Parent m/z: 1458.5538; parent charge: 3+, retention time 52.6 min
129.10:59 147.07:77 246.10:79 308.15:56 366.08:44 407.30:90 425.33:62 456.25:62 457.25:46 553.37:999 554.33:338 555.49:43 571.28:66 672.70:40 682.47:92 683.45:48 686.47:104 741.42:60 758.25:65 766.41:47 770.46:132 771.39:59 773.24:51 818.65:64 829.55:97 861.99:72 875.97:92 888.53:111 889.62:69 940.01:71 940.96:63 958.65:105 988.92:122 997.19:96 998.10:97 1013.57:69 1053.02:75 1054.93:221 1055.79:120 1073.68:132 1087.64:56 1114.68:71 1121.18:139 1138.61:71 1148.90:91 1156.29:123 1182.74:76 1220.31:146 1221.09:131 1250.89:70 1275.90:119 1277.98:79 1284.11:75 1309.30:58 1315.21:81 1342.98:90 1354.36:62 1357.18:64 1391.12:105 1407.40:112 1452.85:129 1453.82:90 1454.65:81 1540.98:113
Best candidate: NAKKEDSDEDEDEEDEDDSDEDEDDEEEDEFEPPIVK (99%)
Mods: none; Elemental formula: C174H253N41O91; Theoretical neutral mass: 4372.6430 Da; Precursor error: -0.8 ppm; Explained intensity: 44%; Bond coverage: 14 of 36; Source protein: Nucleolin (Ncl, P09405); Protein's organism: Mus musculus; Neutral mass: 4372.640 Da
Fragment matches: 147.07: y1 | 425.33: b4-NH3 | 553.37: y5 or b5-H2O | 571.28: b5 | 682.47: y6 | 683.45: y6 isotope | 686.47: b6 | 829.55: y7 | 888.53: b8 | 889.62: b8 isotope | 940.01: b16++ | 958.65: y8 | 1054.93: b18++ | 1073.68: y9 | 1156.29: b20++ | 1220.31: b21++ | 1277.98: b22++ | 1354.36: y34+++ | 1391.12: b24-H2O++ or y35-H2O+++ | 1452.85: precursor-H2O+++

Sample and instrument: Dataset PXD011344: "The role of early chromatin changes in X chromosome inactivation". This sample is of Mus musculus origin. Recorded for this sample: strain: TX1072 female embryonic stem cell line or derived clone; material: embryonic stem cell nuclear extract; extract: anti-FLAG immunoprecipitation, on-bead digest. Digestion of the proteins employed trypsin. Measured on Orbitrap Fusion (HCD). Fragments were measured at unit resolution, so match them within 0.5 m/z.